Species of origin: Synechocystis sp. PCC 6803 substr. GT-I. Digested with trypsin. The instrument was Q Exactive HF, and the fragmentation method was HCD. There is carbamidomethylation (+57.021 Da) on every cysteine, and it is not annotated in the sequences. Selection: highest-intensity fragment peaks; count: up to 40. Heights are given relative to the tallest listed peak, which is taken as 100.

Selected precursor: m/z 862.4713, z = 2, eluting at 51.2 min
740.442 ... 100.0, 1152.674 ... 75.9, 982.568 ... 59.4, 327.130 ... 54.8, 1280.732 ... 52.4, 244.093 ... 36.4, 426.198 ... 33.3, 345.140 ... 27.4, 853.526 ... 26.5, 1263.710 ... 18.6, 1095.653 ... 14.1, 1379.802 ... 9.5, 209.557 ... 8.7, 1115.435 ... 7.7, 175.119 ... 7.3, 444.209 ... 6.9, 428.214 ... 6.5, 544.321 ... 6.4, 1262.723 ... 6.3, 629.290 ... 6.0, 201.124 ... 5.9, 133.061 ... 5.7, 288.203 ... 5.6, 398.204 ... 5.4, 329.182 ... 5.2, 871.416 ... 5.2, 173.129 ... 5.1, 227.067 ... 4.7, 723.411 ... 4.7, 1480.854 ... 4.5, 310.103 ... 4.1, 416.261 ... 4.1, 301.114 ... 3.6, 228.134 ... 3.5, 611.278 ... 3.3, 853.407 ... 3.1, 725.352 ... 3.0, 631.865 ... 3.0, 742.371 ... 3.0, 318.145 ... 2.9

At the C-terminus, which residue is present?
Arginine [R].

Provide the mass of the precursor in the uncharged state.
1722.928 Da, the result of (m/z minus 1.00728) times 2.

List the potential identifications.
DQTVQGIEIPVQQLR
Estimated probability: 0.99

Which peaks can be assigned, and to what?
{"175.119": "y1", "288.203": "y2", "416.261": "y3", "544.321": "y4", "740.442": "y6", "853.526": "y7", "982.568": "y8", "1095.653": "y9", "1152.674": "y10", "1280.732": "y11", "1379.802": "y12", "1480.854": "y13", "244.093": "b2", "345.140": "b3", "444.209": "b4", "629.290": "b6", "742.371": "b7", "871.416": "b8", "723.411": "y6-NH3", "1262.723": "y11-H2O", "1263.710": "y11-NH3", "631.865": "y11-H2O^2+", "227.067": "b2-NH3", "327.130": "b3-H2O", "426.198": "b4-H2O", "611.278": "b6-H2O", "725.352": "b7-NH3", "853.407": "b8-H2O", "173.129": "internal TV-CO", "201.124": "internal TV", "228.134": "internal VQ", "329.182": "internal QTV", "428.214": "internal QGIE"}

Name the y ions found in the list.
y1, y2, y3, y4, y6, y7, y8, y9, y10, y11, y12 and y13.

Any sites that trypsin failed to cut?
No.

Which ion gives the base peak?
For m/z 740.442, the assignment is y6: the last 6 residues (PVQQLR), charge 1+.

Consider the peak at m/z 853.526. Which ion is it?
mz=853.526; ion=y7; description=the last 7 residues (IPVQQLR), charge 1+